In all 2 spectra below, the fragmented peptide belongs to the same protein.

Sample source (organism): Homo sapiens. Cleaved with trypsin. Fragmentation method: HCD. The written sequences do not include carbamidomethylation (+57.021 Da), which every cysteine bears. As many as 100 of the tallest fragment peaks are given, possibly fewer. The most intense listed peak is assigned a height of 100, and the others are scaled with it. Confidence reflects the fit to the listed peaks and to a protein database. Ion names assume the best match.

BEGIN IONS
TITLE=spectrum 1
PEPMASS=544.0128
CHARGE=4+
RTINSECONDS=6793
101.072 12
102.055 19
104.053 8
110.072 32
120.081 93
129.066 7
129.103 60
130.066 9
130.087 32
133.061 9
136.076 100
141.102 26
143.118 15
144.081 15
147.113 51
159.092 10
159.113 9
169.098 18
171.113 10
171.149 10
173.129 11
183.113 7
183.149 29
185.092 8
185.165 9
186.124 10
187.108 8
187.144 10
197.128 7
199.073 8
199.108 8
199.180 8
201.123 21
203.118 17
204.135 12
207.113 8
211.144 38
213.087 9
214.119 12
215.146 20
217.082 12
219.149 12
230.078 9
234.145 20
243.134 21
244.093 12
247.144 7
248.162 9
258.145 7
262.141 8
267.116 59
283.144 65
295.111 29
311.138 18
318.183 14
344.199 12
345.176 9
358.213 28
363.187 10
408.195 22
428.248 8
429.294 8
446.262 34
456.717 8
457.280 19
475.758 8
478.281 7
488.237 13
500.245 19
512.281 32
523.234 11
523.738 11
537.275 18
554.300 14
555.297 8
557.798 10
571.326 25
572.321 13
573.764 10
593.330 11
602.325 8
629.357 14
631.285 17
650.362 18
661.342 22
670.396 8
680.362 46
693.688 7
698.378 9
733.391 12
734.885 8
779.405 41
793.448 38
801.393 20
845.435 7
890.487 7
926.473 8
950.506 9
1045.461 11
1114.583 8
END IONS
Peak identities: 101.07 is imm(Q) | 102.06 is imm(E) | 104.05 is imm(M) | 110.07 is imm(H) | 120.08 is imm(F) | 129.10 is y(1)-H2O | 130.09 is y(1)-NH3 | 147.11 is y(1) | 183.15 is a(2) | 211.14 is b(2) | 234.15 is y(2) | 345.18 is y(3)-H2O | 358.21 is b(3) | 363.19 is y(3) | 456.72 is y(8)-H2O²⁺ | 457.28 is b(4) | 500.25 is y(4) | 523.23 is y(9)²⁺ | 523.74 is y(9)²⁺+i | 554.30 is b(5)-NH3 | 571.33 is b(5) | 573.76 is y(10)²⁺ | 631.29 is y(5) | 670.40 is b(6) | 801.39 is y(7) | 1045.46 is y(9)
Hits: {"PLFVNVNDQTN[+0.9840]EGIMHESK": "99%"}

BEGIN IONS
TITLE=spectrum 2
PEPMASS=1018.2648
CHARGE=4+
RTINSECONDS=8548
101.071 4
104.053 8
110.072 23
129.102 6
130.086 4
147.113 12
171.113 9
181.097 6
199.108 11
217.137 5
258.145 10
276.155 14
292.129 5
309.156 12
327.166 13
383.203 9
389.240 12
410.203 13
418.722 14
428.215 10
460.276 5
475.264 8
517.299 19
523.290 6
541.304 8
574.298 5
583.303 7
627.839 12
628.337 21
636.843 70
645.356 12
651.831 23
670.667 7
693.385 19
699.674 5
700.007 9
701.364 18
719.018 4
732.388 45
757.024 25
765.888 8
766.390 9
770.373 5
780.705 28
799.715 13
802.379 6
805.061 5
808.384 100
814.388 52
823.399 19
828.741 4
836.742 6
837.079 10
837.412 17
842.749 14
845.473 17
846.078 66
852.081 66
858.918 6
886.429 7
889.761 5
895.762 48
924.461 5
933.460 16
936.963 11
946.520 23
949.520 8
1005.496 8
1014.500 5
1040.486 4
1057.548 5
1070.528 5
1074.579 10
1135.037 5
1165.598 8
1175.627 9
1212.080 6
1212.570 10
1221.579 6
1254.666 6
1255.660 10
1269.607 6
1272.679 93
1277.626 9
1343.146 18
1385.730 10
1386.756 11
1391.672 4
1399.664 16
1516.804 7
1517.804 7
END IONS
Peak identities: 101.07 is imm(Q) | 104.05 is imm(M) | 110.07 is imm(H) | 129.10 is y(1)-H2O | 130.09 is y(1)-NH3 | 147.11 is y(1) | 171.11 is PT-CO internal | 181.10 is PT-H2O internal | 199.11 is PT internal | 258.15 is y(2)-H2O | 276.16 is y(2) | 309.16 is PTQ-H2O internal | 327.17 is PTQ internal | 383.20 is b(7)²⁺ | 389.24 is y(3) | 418.72 is b(8)²⁺ | 428.22 is PTQT internal | 460.28 is y(4) | 475.26 is b(9)²⁺ | 517.30 is y(5) | 541.30 is b(5) | 574.30 is b(11)-H2O²⁺ | 583.30 is b(11)²⁺ | 627.84 is y(12)-H2O²⁺ | 628.34 is b(6) | 636.84 is y(12)²⁺ | 645.36 is y(6) | 651.83 is b(12)²⁺ | 670.67 is b(19)³⁺ | 693.39 is y(13)²⁺ | 699.67 is b(20)³⁺ | 700.01 is b(20)³⁺+i | 701.36 is b(13)²⁺ | 732.39 is y(7) | 757.02 is b(22)³⁺ | 765.89 is b(14)²⁺ | 766.39 is b(14)²⁺+i | 780.71 is b(23)³⁺ | 814.39 is b(24)³⁺ | 823.40 is b(15)²⁺ | 845.47 is y(8) | 852.08 is b(25)³⁺ | 858.92 is b(16)²⁺ | 895.76 is b(26)³⁺ | 933.46 is b(27)³⁺ | 936.96 is b(18)²⁺ | 946.52 is y(9) | 949.52 is b(9) | 1005.50 is b(19)²⁺ | 1040.49 is b(20)-NH3²⁺ | 1057.55 is y(10)-NH3 | 1074.58 is y(10) | 1135.04 is b(22)²⁺ | 1165.60 is b(11) | 1175.63 is y(11) | 1212.08 is b(24)-H2O²⁺ | 1212.57 is b(24)-NH3²⁺ | 1254.67 is y(12)-H2O | 1255.66 is y(12)-NH3 | 1272.68 is y(12) | 1277.63 is b(25)²⁺ | 1343.15 is b(26)²⁺ | 1516.80 is y(14) | 1517.80 is y(14)+i
Hits: {"DGRVISHAISEHVEDAGVHSGDATLMLPTQTISQGAIEK": "99%"}

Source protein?
Carbamoyl-phosphate synthase [ammonia], mitochondrial (CPS1, P31327).

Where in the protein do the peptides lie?
PLFVNVNDQTNEGIMHESK (351-369), DGRVISHAISEHVEDAGVHSGDATLMLPTQTISQGAIEK (1184-1222).

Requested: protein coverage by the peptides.
covered=58; length=1500 residues; coverage=4%